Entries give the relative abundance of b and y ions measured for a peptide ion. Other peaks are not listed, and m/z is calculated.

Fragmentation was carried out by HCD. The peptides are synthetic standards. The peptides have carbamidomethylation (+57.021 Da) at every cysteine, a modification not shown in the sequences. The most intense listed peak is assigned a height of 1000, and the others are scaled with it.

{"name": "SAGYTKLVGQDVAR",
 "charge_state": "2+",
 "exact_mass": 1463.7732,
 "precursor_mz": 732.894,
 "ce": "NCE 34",
 "ms2": {"159.076": [170, "b2"], "175.119": [250, "y1"], "216.098": [380, "b3"], "246.156": [80, "y2"], "345.224": [430, "y3"], "379.161": [120, "b4"], "460.251": [70, "y4"], "480.209": [130, "b5"], "493.293": [150, "y9^2+"], "543.817": [120, "y10^2+"], "588.310": [70, "y5"], "608.304": [60, "b6"], "625.349": [40, "y11^2+"], "645.331": [950, "y6"], "653.859": [120, "y12^2+"], "689.378": [60, "y13^2+"], "721.388": [240, "b7"], "744.400": [1000, "y7"], "820.456": [80, "b8"], "857.484": [990, "y8"], "985.579": [440, "y9"], "1086.627": [410, "y10"], "1120.563": [20, "b11"], "1249.690": [40, "y11"], "1306.711": [60, "y12"]}}

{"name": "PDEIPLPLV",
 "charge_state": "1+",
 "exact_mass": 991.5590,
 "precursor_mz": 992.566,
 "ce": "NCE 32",
 "ms2": {"213.087": [90, "b2"], "231.170": [40, "y2"], "328.223": [1000, "y3"], "342.130": [630, "b3"], "441.307": [30, "y4"], "455.214": [360, "b4"], "538.360": [270, "y5"], "552.266": [370, "b5"], "665.350": [150, "b6"], "762.403": [30, "b7"], "875.487": [40, "b8"]}}

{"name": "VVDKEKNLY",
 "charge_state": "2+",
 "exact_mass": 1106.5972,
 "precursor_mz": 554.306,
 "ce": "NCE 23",
 "ms2": {"182.081": [250, "y1"], "199.144": [690, "b2"], "295.165": [270, "y2"], "314.171": [170, "b3"], "397.724": [90, "y6^2+"], "407.227": [60, "b7^2+"], "409.208": [70, "y3"], "442.266": [70, "b4"], "455.237": [780, "y7^2+"], "463.769": [920, "b8^2+"], "504.772": [530, "y8^2+"], "537.303": [120, "y4"], "571.309": [110, "b5"], "666.346": [230, "y5"], "699.404": [150, "b6"], "794.441": [190, "y6"], "813.446": [210, "b7"], "909.468": [1000, "y7"], "926.531": [140, "b8"], "1008.536": [90, "y8"]}}

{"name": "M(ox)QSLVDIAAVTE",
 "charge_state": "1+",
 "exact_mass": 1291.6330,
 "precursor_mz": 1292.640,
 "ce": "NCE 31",
 "ms2": {"276.101": [1000, "b2"], "363.133": [560, "b3"], "476.217": [560, "b4"], "575.286": [650, "b5"], "690.313": [690, "b6"], "803.397": [260, "b7"], "874.434": [230, "b8"], "945.471": [260, "b9"]}}